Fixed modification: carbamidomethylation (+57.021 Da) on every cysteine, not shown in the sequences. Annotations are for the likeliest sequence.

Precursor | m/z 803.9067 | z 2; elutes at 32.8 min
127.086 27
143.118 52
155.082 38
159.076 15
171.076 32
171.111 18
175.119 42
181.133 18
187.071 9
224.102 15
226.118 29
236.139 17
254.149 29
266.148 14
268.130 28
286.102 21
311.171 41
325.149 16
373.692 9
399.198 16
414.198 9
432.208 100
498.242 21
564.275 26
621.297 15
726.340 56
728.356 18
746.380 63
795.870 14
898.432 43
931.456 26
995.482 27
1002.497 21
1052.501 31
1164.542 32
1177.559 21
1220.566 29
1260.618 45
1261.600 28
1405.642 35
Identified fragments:
mz,ion
127.086,internal GP-CO
143.118,a2
155.082,internal GP
159.076,internal TG
171.076,internal GP(ox)
171.111,b2
226.118,internal GPA
254.149,b3-H2O
268.130,internal GPP(ox)
286.102,internal P(ox)GD
311.171,b4-H2O
325.149,internal GPP(ox)G
414.198,y4-H2O
432.208,y4
498.242,y11^2+
728.356,y8
898.432,y10
995.482,y11
1052.501,y12
1260.618,y14-H2O
1261.600,y14-NH3
Candidates, best first: {"GLTGP(ox)IGPP(ox)GPAGAP(ox)GDK": "uncertain, 40%"}

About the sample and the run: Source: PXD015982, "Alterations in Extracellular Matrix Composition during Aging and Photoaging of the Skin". The biological material was derived from Homo sapiens. The sample: material: skin, forearm (sun-exposed); extract: insoluble ECM fraction (CNBr digest). Proteins were cut into peptides with trypsin. MS instrument: LTQ Orbitrap Velos.